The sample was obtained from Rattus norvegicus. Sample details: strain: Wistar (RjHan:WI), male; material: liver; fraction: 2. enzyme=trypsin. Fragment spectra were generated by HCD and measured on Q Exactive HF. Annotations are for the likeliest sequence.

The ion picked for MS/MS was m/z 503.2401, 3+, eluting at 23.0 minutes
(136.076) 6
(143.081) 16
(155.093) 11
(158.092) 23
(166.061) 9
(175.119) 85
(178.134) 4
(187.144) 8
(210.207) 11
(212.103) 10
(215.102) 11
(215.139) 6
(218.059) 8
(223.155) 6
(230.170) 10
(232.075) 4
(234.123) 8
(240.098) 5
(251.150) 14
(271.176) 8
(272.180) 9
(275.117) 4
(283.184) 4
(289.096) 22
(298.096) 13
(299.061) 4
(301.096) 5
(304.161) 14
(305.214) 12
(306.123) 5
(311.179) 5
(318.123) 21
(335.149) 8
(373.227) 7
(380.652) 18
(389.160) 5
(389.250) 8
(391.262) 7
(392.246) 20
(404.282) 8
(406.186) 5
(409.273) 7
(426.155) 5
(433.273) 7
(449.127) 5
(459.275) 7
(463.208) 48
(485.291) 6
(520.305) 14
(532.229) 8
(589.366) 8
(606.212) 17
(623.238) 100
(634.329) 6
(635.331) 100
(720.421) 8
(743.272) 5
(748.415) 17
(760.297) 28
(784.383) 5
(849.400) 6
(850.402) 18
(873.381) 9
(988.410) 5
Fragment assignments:
m/z 175.12: y1 +R
m/z 335.15: y2 +C(cam)
m/z 406.19: y3 +A
m/z 463.21: y4 +G
m/z 623.24: y5 +C(cam)
m/z 760.30: y6 +H
m/z 380.65: y6²⁺
m/z 873.38: y7 +L
m/z 988.41: y8 +D
m/z 392.25: b1 +(tmtpro)-S
m/z 520.31: b2 +Q
m/z 635.33: b3 +D
m/z 748.42: b4 +L
m/z 158.09: y1-NH3
m/z 318.12: y2-NH3
m/z 389.16: y3-NH3
m/z 606.21: y5-NH3
m/z 743.27: y6-NH3
m/z 720.42: a4
m/z 218.06: internal C(cam)G
m/z 223.16: internal LH-CO
m/z 232.08: internal AC(cam)
m/z 251.15: internal LH
m/z 289.10: internal C(cam)GA
m/z 298.10: internal HC(cam)
m/z 426.16: internal HC(cam)GA
m/z 449.13: internal C(cam)GAC(cam)
m/z 305.21: intact tag
First choice: (tmtpro)-SQDLHC(cam)GAC(cam)R
Estimated confidence: 99%
Other candidates: nothing close
PTMs: a TMTpro tag on the N-terminus, carbamidomethylation on C6 and carbamidomethylation on C9; Formula: C53[13C]7H99N19[15N]2O20S2; Error: -0.5 ppm; Explained intensity: 69%; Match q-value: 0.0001; Taxon: Rattus norvegicus; Order not fixed by the main ion series: none